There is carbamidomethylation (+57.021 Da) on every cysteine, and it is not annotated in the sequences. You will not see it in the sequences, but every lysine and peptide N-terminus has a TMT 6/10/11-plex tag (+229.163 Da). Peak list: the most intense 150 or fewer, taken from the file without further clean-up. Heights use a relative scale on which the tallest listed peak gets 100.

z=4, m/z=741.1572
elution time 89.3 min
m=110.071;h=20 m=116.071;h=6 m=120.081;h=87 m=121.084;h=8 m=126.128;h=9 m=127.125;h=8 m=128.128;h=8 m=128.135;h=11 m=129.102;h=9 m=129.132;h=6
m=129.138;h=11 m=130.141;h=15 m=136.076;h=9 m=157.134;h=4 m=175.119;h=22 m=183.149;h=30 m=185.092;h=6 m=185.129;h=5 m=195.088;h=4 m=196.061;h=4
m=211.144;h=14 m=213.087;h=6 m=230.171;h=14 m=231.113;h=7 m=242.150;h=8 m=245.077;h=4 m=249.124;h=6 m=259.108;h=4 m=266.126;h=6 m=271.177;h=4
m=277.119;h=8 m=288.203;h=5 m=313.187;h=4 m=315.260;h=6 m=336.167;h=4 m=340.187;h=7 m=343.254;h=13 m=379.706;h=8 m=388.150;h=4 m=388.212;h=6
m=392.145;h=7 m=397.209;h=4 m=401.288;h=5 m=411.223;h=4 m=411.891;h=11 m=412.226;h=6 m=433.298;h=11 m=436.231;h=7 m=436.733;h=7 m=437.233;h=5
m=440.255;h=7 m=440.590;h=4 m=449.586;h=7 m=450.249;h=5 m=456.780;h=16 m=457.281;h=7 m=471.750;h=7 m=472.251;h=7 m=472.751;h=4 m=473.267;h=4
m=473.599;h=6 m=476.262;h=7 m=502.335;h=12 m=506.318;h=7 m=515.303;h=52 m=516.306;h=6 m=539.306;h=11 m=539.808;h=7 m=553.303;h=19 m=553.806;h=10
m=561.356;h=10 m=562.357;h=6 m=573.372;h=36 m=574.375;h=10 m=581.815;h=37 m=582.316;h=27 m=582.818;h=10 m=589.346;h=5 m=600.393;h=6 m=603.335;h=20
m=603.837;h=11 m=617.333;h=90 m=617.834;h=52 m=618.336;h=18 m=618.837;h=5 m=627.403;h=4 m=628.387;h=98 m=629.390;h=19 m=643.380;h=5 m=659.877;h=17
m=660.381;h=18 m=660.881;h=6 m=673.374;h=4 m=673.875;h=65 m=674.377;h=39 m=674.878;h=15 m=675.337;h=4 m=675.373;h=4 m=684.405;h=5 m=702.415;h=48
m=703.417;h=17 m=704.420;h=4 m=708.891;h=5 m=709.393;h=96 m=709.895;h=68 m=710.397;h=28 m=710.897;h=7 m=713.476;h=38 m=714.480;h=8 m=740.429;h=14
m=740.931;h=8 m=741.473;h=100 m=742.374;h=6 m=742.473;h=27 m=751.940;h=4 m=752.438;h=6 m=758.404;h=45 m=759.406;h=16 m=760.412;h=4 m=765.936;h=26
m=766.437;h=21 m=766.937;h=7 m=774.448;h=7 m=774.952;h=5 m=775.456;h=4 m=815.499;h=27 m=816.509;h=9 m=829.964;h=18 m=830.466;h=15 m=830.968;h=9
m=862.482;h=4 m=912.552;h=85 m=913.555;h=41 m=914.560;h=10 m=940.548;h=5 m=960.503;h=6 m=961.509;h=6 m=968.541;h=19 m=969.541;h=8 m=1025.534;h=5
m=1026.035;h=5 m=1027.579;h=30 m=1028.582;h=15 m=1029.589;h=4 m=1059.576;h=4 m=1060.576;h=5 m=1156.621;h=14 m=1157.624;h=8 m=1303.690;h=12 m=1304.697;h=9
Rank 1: IYHDPLHGAIALQFEDPLEATLIR
Estimated probability: 99%
Mods: only the fixed ones
Precursor error: +1.2 ppm
Matched intensity: 72%
Neutral mass: 2960.600 Da
Order not fixed by the main ion series: P5-L6
What each peak is:
mz,ion
110.071,imm. H
120.081,imm. F
121.084,imm. F M+1
126.128,reporter ion
127.125,reporter ion
128.128,reporter ion
128.135,reporter ion
129.132,reporter ion
129.138,reporter ion
130.141,reporter ion
136.076,imm. Y
157.134,AI-CO internal
175.119,y1
183.149,PL-CO internal
185.092,DP-CO internal
185.129,AI internal
195.088,HG internal
211.144,PL internal
213.087,DP internal
230.171,intact tag
242.150,LQ internal
245.077,ED internal
249.124,FE-CO internal
259.108,FE-H2O internal
266.126,HGA internal
271.177,y2-NH3
277.119,FE internal
288.203,y2
313.187,b3-H2O 2+
315.260,a1
340.187,PLE internal
343.254,b1
379.706,b4 2+
388.212,b8 3+
392.145,FED internal
401.288,y3
411.223,PLEA internal
411.891,b9 3+
412.226,b9 3+ M+1
449.586,b10 3+
456.780,y8 2+
457.281,y8 2+ M+1
473.267,b11 3+
473.599,b11 3+ M+1
476.262,PLHGA internal
502.335,y4
506.318,b2
553.303,b7 2+
553.806,b7 2+ M+1
573.372,y5
574.375,y5 M+1
581.815,b8 2+
582.316,b8 2+ M+1
582.818,b8 2+ M+2
589.346,PLHGAI internal
617.333,b9 2+
617.834,b9 2+ M+1
618.336,b9 2+ M+2
618.837,b9 2+ M+3
643.380,b3
673.875,b10 2+
674.377,b10 2+ M+1
674.878,b10 2+ M+2
675.373,b10 2+ M+3
684.405,y6-H2O
702.415,y6
703.417,y6 M+1
704.420,y6 M+2
709.393,b11 2+
709.895,b11 2+ M+1
710.397,b11 2+ M+2
710.897,b11 2+ M+3
758.404,b4
759.406,b4 M+1
760.412,b4 M+2
765.936,b12 2+
766.437,b12 2+ M+1
766.937,b12 2+ M+2
815.499,y7
816.509,y7 M+1
829.964,b13 2+
830.466,b13 2+ M+1
830.968,b13 2+ M+2
912.552,y8
913.555,y8 M+1
914.560,y8 M+2
940.548,a6
968.541,b6
969.541,b6 M+1
1025.534,b16 2+
1026.035,b16 2+ M+1
1027.579,y9
1028.582,y9 M+1
1029.589,y9 M+2
1156.621,y10
1157.624,y10 M+1
1303.690,y11
1304.697,y11 M+1
Likely co-fragmented peptide: MQDAITAVINASDVQGK, 3+, precursor 740.41. Ions: y2 433.298, y3 561.356, b4 675.337, y5 775.456, y6 862.482, b7 960.503, b8 1059.576

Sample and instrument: The biological source of the sample is Synechococcus elongatus PCC 7942 = FACHB-805. Sample details: strain: PCC 7942; time: dawn; extract: insoluble pellet fraction. The peptides come from proteins digested with trypsin. Which instrument and fragmentation? Orbitrap Fusion Lumos and HCD.